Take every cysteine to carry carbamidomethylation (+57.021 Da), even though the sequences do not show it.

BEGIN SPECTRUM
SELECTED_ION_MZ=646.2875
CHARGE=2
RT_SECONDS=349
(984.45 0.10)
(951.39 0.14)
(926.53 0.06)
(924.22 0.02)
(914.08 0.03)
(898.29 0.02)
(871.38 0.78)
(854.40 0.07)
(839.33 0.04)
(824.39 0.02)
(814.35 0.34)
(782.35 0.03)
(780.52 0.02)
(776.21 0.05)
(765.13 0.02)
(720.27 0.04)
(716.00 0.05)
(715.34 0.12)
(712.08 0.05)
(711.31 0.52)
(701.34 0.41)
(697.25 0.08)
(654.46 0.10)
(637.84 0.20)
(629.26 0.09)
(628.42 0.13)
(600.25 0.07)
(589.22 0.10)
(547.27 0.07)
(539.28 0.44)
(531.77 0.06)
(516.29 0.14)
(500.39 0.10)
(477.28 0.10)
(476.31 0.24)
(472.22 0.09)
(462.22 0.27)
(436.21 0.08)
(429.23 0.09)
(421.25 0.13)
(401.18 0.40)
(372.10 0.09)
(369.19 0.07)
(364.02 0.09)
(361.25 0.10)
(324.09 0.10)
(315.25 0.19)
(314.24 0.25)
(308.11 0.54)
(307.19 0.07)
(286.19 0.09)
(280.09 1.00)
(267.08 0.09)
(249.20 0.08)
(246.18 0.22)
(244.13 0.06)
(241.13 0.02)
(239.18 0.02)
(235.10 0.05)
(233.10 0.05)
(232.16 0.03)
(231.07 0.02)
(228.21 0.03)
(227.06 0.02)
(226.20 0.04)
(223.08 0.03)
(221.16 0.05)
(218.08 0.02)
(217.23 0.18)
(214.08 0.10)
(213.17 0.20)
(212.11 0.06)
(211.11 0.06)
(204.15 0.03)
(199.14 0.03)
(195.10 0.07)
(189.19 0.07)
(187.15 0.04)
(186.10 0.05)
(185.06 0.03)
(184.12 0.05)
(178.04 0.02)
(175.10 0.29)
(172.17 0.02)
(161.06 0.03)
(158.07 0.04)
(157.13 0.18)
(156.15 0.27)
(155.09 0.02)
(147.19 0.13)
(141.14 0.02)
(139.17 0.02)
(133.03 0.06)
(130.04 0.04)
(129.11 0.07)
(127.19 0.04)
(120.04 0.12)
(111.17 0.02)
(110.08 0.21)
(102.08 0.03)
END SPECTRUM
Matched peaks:
- 175.10: y1 +R
- 539.28: y5
- 654.46: y6 +D
- 711.31: y7 +G
- 871.38: y8 +C
- 436.21: y8^2
- 984.45: y9 +I
- 308.11: b2 +CF
- 421.25: b3 +I
- 824.39: b7
- 854.40: y8-NH3
- 133.03: a1
- 280.09: a2
- 110.08: imm(H)
- 120.04: imm(F)
Candidates, best first: {"CFICGDAGHVR": "99%"}
Modifications: only the fixed ones
Elemental formula: C53H82N18O16S2
Calculated mass: 1290.5598 Da
Precursor error: +0.5 ppm
Matched intensity: 37%
Bond coverage: 7 of 10
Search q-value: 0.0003
Observed mass: 1290.560 Da

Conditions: Cell lysates digested, fractionated, analysed by LC-MS/MS on an Orbitrap Fusion Lumos. The peptides result from digestion with trypsin. Measurements were performed with Orbitrap Fusion Lumos as the instrument. Low-resolution MS/MS; allow 0.5 m/z on fragment masses.